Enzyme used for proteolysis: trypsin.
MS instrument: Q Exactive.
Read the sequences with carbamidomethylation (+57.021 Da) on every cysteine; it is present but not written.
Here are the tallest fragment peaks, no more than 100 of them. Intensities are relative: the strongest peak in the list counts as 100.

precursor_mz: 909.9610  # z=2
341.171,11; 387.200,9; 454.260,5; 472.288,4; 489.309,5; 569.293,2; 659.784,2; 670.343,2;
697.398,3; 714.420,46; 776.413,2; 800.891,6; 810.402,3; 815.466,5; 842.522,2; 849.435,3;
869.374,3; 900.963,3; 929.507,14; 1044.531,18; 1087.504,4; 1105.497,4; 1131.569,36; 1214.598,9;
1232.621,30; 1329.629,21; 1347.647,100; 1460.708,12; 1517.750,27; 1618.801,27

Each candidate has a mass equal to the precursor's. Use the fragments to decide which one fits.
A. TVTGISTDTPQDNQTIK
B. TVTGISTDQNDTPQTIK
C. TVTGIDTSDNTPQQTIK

Selected: C, TVTGIDTSDNTPQQTIK.

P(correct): 99%
What each peak is:
1347.647 y12
714.420 y6
1131.569 y10
1232.621 y11
1517.750 y14
1618.801 y15
1329.629 y12-H2O
1044.531 y9
929.507 y8
1460.708 y13
1214.598 y11-H2O
800.891 y15-H2O^2+
489.309 y4
454.260 b5-H2O
815.466 y7
1087.504 b11-H2O
1105.497 b11
697.398 y6-NH3
900.963 precursor-H2O^2+
670.343 b7-H2O
569.293 b6-H2O